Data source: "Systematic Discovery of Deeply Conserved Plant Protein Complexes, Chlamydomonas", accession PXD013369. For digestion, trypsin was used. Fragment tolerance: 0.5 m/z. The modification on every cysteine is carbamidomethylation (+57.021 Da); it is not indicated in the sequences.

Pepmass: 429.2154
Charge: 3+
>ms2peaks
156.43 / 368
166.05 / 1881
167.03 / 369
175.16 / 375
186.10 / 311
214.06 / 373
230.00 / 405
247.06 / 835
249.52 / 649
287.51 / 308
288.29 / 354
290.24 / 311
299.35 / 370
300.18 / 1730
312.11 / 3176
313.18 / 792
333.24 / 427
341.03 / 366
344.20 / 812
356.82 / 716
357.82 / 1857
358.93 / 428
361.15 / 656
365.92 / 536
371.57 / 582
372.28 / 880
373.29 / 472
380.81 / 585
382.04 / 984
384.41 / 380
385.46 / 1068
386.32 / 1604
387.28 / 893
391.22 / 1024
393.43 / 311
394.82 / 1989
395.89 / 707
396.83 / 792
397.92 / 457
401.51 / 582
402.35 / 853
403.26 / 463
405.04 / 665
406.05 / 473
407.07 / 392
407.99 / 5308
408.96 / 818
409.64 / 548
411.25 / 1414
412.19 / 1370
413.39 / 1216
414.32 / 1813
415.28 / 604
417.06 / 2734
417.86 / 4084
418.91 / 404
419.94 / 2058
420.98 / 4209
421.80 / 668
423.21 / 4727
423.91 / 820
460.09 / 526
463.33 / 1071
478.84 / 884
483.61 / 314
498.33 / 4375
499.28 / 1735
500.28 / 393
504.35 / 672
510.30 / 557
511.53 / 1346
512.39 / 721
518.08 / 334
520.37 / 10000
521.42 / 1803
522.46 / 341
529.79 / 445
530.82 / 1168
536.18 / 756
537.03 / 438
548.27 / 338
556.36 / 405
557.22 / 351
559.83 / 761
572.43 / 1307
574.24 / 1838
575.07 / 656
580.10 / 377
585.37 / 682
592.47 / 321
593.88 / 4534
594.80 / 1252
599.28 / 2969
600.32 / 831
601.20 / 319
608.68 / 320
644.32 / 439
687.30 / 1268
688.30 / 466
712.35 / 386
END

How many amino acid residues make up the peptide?
Number of residues: 11.

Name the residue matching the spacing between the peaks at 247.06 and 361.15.
The peaks are 114.09 apart, matching asparagine (N) with residue mass 114.04.

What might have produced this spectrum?
VM[Oxidation]NVNLTADHR
Estimated confidence: 99%
Not ruled out: nothing close

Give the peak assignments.
520.37 y9++
423.21 precursor-H2O+++
593.88 y10++
498.33 y4+
312.11 y2+
599.28 y5+
394.82 b7++
574.24 b5+
499.28 y4+ 13C
300.18 y5++
687.30 b6+
463.33 y8++
478.84 b9-H2O++
247.06 b2+
600.32 y5+ 13C
344.20 b6++ or b3-NH3+
575.07 b5+ 13C
361.15 b3+
688.30 b6+ 13C
712.35 y6+
175.16 y1+

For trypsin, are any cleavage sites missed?
No, none.

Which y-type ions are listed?
y1, y2, y4, y5, y6, y8, y9 and y10.